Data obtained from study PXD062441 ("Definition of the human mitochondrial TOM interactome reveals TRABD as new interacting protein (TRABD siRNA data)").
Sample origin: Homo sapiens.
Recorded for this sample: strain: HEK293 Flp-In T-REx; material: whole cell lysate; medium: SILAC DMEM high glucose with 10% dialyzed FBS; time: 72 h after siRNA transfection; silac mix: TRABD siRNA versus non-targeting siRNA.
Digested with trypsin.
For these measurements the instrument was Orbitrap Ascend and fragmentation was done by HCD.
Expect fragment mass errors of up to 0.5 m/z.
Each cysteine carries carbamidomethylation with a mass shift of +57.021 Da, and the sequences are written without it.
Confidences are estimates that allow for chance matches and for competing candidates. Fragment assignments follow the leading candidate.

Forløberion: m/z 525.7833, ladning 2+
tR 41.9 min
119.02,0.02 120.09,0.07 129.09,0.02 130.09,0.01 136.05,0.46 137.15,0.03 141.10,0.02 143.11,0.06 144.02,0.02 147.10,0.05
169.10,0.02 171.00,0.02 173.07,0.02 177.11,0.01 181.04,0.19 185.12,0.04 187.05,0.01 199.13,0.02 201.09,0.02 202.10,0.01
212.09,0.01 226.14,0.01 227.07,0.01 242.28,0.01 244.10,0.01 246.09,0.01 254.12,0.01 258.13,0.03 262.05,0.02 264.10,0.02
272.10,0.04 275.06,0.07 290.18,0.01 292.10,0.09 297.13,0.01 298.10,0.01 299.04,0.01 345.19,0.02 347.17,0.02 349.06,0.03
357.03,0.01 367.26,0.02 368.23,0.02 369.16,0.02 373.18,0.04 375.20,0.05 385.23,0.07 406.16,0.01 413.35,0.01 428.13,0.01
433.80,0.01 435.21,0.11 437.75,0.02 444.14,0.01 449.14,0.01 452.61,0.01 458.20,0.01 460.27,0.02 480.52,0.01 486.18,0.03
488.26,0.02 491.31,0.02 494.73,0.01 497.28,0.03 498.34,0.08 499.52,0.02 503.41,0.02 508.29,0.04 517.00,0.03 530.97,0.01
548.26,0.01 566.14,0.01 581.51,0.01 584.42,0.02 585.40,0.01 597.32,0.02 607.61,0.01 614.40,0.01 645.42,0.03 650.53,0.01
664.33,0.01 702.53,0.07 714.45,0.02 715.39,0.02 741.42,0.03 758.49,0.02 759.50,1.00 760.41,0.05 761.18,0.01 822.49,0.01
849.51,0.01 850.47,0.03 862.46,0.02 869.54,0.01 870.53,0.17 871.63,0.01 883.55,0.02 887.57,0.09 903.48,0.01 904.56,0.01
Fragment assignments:
759.50: y7
870.53: y8-17
435.21: y8-18^2+
292.10: b2
887.57: y8
498.34: y4
385.23: y3
120.09: imm. F
702.53: y6
275.06: b2-17
760.41: y7 M+1
272.10: y2
185.12: y1
645.42: y5
349.06: b3
741.42: y7-18
367.26: y3-18
499.52: y4 M+1
871.63: y8-17 M+1
Top candidate: YQGGFLISR[Label:13C(6)15N(4)]
P(correct): 0.99
Backbone bonds with an ion: 8 of 8 | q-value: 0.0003 | Species: Homo sapiens | Residues the ladder does not order: none